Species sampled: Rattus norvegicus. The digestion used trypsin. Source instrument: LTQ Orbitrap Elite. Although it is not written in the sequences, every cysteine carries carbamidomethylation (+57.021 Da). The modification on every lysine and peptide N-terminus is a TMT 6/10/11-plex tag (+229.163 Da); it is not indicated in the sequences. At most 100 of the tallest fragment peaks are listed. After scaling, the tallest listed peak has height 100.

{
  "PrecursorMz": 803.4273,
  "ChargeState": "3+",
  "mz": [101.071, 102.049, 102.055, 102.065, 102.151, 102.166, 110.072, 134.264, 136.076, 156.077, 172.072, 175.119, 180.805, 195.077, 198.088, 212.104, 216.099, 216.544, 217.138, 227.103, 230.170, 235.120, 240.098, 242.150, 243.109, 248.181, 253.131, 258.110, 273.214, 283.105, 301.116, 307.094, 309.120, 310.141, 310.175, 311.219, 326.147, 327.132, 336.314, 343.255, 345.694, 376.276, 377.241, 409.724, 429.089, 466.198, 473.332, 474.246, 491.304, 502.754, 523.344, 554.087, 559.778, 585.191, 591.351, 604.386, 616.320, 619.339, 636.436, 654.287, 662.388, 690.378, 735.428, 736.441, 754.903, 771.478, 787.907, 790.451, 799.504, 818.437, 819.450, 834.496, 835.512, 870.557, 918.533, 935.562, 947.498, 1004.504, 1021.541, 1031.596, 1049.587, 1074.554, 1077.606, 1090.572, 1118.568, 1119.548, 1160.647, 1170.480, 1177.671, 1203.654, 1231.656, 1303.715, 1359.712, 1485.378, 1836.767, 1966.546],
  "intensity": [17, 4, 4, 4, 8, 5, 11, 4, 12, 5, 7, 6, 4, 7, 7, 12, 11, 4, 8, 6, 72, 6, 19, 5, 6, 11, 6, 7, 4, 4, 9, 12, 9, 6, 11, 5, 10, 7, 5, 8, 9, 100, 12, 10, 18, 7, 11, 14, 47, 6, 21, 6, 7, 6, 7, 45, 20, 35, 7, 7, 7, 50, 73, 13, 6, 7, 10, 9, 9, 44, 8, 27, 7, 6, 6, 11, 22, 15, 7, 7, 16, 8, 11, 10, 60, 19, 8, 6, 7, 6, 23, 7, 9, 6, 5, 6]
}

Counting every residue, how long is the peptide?
Number of residues: 17.

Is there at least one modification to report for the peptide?
No modification to report.

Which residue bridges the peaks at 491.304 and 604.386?
Gap: 113.082 | Match: leucine or isoleucine (L/I) | Residue mass: 113.084

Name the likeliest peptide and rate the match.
{"FNQAQEGNIQNTVMLDK": "confident"}

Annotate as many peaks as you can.
imm. Q (101.071); imm. E (102.055); cleaved tag (230.170); internal EGN-H2O (283.105); internal EGN (301.116); y(1) (376.276); b(1) (377.241); y(2) (491.304); a(3) (591.351); y(3) (604.386); b(3) (619.339); b(4) (690.378); y(4) (735.428); b(5) (818.437); y(5) (834.496); b(7) (1004.504); y(7) (1049.587)

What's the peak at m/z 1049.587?
The peak at m/z 1049.587 is the ion y(7), which here means the last 7 residues (NTVMLDK), charge 1+.

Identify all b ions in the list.
b1, b3, b4, b5 and b7.